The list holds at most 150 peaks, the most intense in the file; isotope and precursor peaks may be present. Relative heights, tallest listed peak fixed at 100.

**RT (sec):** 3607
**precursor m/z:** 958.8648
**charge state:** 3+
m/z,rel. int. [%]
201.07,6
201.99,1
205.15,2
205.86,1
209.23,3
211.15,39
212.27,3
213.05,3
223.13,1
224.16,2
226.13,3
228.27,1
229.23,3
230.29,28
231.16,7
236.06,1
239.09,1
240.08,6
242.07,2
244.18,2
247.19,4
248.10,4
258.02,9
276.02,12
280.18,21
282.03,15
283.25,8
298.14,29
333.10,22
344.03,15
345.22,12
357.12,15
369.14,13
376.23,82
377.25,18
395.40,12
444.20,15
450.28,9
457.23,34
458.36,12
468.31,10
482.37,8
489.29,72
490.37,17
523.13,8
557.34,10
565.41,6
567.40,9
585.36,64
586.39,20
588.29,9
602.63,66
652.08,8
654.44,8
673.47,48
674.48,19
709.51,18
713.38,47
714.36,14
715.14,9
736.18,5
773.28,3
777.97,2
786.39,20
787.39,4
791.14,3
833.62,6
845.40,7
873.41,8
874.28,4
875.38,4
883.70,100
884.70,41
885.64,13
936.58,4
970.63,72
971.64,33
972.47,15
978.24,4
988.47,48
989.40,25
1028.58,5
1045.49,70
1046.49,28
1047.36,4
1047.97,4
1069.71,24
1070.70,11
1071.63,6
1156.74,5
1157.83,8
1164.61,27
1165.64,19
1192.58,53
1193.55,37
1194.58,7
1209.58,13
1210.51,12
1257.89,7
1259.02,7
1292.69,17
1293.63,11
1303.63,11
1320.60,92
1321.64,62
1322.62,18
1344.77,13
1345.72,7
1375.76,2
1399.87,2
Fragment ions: 376.23 [y1] | 489.29 [y2] | 602.63 [y3] | 673.47 [y4] | 883.70 [y6] | 970.63 [y7] | 1069.71 [y8] | 1156.74 [y9] | 1257.89 [y10] | 1344.77 [y11] | 777.97 [y13++] | 1209.58 [y20++] | 457.23 [b2] | 585.36 [b3] | 713.38 [b4] | 873.41 [b5] | 988.47 [b6] | 1045.49 [b7] | 1192.58 [b8] | 1320.60 [b9] | 709.51 [b10++] | 567.40 [b3-H2O] | 1303.63 [b9-NH3] | 557.34 [a3] | 845.40 [a5] | 1164.61 [a8] | 377.25 [y1 13C] | 458.36 [b2 13C] | 490.37 [y2 13C] | 586.39 [b3 13C] | 674.48 [y4 13C] | 714.36 [b4 13C] | 874.28 [b5 13C] | 884.70 [y6 13C] | 971.64 [y7 13C] | 989.40 [b6 13C] | 1046.49 [b7 13C] | 1070.70 [y8 13C] | 1193.55 [b8 13C] | 1321.64 [b9 13C] | 1345.72 [y11 13C]
Best candidate: (+229.16)-NLQQC(+57.02)DGFQPISTSVSPLALIK(+229.16)
Probability: 99%
Chemical formula: C122[13C]8H214N30[15N]2O38S
Calculated mass: 2873.5727 Da
Intensity explained: 69%
Cleavages seen: 19 of 21
Protein: Apolipoprotein B-100 (Apob, E9Q414)
Residues: 208-229
Observed mass: 2873.573 Da
Residues whose order the peaks leave open: N1-L2, P17-L18

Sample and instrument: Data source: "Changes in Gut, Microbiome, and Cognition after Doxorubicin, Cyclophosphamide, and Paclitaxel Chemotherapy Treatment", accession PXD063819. Sample species: Mus musculus. The protein sample was treated with trypsin for digestion. Measured on Orbitrap Eclipse. MS2 resolution: low (0.5 m/z tolerance).